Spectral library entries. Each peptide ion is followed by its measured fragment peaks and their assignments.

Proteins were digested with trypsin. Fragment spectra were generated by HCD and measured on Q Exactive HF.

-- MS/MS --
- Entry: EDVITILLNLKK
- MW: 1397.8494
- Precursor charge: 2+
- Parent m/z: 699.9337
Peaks
101.072; 0.09
102.056; 0.15 = a1
110.072; 0.21
120.081; 0.80
129.103; 0.63 = y1-H2O
130.087; 0.15 = y1-NH3
136.076; 0.57
143.118; 0.11
147.113; 0.31 = y1
157.134; 0.21
158.093; 0.10
159.092; 0.17
169.098; 0.08
169.134; 0.13
171.113; 0.15
173.129; 0.13
175.120; 0.30
183.150; 0.11
185.129; 0.17
185.166; 0.26
186.088; 0.10
186.124; 0.10
187.109; 0.12
187.145; 0.16
197.129; 0.20
199.072; 0.08
199.181; 0.16
200.140; 0.11
201.124; 0.26
213.088; 0.08
213.160; 0.18
215.140; 0.32
217.083; 0.13 = a2
227.067; 0.20 = b2-H2O
227.176; 0.10
228.135; 0.21
229.119; 0.14
235.145; 0.19
242.151; 0.10
243.134; 0.08
245.078; 1.00 = b2
263.140; 0.10
275.209; 0.14 = y2
285.157; 0.15
298.141; 0.33
310.213; 0.11 = internal-ITI-H2O
316.151; 0.13 = a3
326.135; 0.15 = b3-H2O
328.223; 0.08 = internal-ITI
339.203; 0.08
341.220; 0.20 = internal-LLN
344.146; 0.64 = b3
411.224; 0.11
454.302; 0.10 = internal-ILLN
502.336; 0.17 = y4
522.256; 0.12
529.248; 0.29
540.268; 0.20 = b5-H2O
615.421; 0.19 = y5
728.505; 0.36 = y6
841.589; 0.27 = y7
942.636; 0.72 = y8
974.558; 0.13
1055.724; 0.30 = y9
Est. probability: 99%

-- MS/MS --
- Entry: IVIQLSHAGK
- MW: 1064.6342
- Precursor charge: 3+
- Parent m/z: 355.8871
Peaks
84.045; 0.02 = immonium Q-NH3
84.082; 0.08 = immonium K-NH3
86.097; 1.00 = immonium L/I
101.072; 0.03 = immonium Q
102.056; 0.01
110.072; 0.09 = immonium H
120.081; 0.12
129.103; 0.09 = y1-H2O
130.087; 0.03 = y1-NH3
131.118; 0.07
136.076; 0.04
141.102; 0.01
143.118; 0.02
147.113; 0.05 = y1
157.134; 0.03
169.098; 0.01
171.113; 0.01
175.119; 0.05
185.165; 0.21 = a2
186.124; 0.01 = y2-H2O
197.129; 0.02
199.181; 0.09
201.124; 0.01 = internal-LS
204.135; 0.03 = y2
209.104; 0.02 = internal-HA
212.056; 0.01
213.160; 0.05 = b2
215.140; 0.02
225.099; 0.01 = internal-SH
225.124; 0.03
226.119; 0.03
227.176; 0.02
242.150; 0.06 = internal-IQ
243.158; 0.01
244.166; 0.02
260.197; 0.02
275.172; 0.04 = y3
296.136; 0.01 = internal-SHA
338.183; 0.02 = internal-LSH
339.204; 0.02
361.702; 0.04 = y7-H2O++
362.193; 0.04 = y7-NH3++
409.220; 0.02 = internal-LSHA
409.730; 0.02
412.231; 0.02 = y4
427.250; 0.02 = y8++
449.213; 0.01
466.241; 0.01 = internal-QLSH
485.309; 0.07
499.264; 0.05 = y5
611.296; 0.01
612.349; 0.09 = y6
722.397; 0.02 = y7-H2O
723.383; 0.04 = y7-NH3
740.407; 0.03 = y7
Est. probability: 99%

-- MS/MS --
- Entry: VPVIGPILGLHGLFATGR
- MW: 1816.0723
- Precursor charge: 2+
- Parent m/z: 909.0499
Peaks
129.103; 0.13
130.087; 0.06
136.076; 0.23
147.113; 0.11
155.082; 0.09 = internal-GP
159.092; 0.14
169.134; 0.54 = a2
171.113; 0.07 = internal-IG
175.119; 0.14 = y1
183.150; 0.16 = internal-PI-CO
185.166; 0.06
197.129; 1.00 = b2
201.124; 0.08
211.145; 0.12 = internal-PI
212.103; 0.06
215.140; 0.07
216.099; 0.12
228.135; 0.05
232.141; 0.08 = y2
237.136; 0.08
254.151; 0.08
258.109; 0.06
268.166; 0.12 = internal-IGP
278.187; 0.08 = b3-H2O
296.198; 0.64 = b3
310.213; 0.34 = internal-PVI
333.190; 0.06 = y3
339.239; 0.05
353.219; 0.08
353.255; 0.08
367.235; 0.26 = internal-PVIG
373.210; 0.16
381.251; 0.12 = internal-IGPI
381.287; 0.21 = a4
404.227; 0.09 = y4
409.282; 0.20 = b4
438.309; 0.08 = a5
450.246; 0.05
466.304; 0.13 = b5
521.284; 0.08
551.294; 0.12 = y5
571.330; 0.12 = y11++
577.372; 0.06 = internal-PVIGPI
664.380; 0.05 = y6
676.395; 0.27 = y13++
690.456; 0.06
704.909; 0.36 = y14++
707.364; 0.07
721.401; 0.29 = y7
761.452; 0.32 = y15++
761.953; 0.35 = y15++ isotope
778.401; 0.10
858.459; 0.41 = y8
859.514; 0.18 = y17++
860.014; 0.29 = y17++ isotope
971.546; 0.11 = y9
1028.567; 0.70 = y10
1141.652; 0.31 = y11
1254.740; 0.05 = y12
1351.789; 0.62 = y13
1391.795; 0.06 = y14-NH3
1408.810; 1.00 = y14
1521.896; 0.28 = y15
1620.964; 0.14 = y16
Est. probability: 99%

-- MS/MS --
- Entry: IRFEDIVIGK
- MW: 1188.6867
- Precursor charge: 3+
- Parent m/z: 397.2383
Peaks
84.045; 0.03 = immonium E-H2O
84.082; 0.18 = immonium K-NH3
86.097; 1.00 = immonium L/I
101.108; 0.02 = immonium K
102.056; 0.03 = immonium E
110.072; 0.05
120.081; 0.23 = immonium F
128.071; 0.01
129.103; 0.26 = y1-H2O
130.087; 0.10 = y1-NH3
136.076; 0.07
141.103; 0.02
143.118; 0.02 = internal-IG-CO
147.113; 0.19 = y1
157.134; 0.01
159.092; 0.02
159.113; 0.02 = y3++
169.097; 0.02
171.113; 0.03 = internal-IG
173.129; 0.02
175.120; 0.06
183.150; 0.02
185.165; 0.15 = internal-IV-CO
186.124; 0.12 = y2-H2O
187.108; 0.04 = y2-NH3
199.181; 0.02
201.124; 0.05 = internal-DI-CO
204.135; 0.63 = y2
208.648; 0.03 = y4++
211.144; 0.02
213.160; 0.05 = internal-IV
229.119; 0.03 = internal-DI
233.165; 0.02
249.124; 0.03 = internal-FE-CO
249.161; 0.03
251.151; 0.01
253.167; 0.12 = b2-NH3
258.651; 0.03
259.659; 0.02
270.194; 0.07 = b2
277.119; 0.02 = internal-FE
317.219; 0.33 = y3
328.188; 0.01 = internal-DIV
331.169; 0.03 = b5++
364.710; 0.02
373.714; 0.03
392.146; 0.02 = internal-FED
405.223; 0.02
416.288; 0.19 = y4
417.261; 0.01 = b3
419.241; 0.02
433.220; 0.02 = internal-RFE
516.295; 0.04
518.309; 0.03 = a4
529.373; 0.02 = y5
546.305; 0.06 = b4
548.248; 0.03 = internal-RFED
589.348; 0.06
643.321; 0.04 = b5-H2O
644.313; 0.01
661.332; 0.82 = b5
756.407; 0.02 = b6-H2O
774.416; 0.16 = b6
873.483; 0.02 = b7
Est. probability: 99%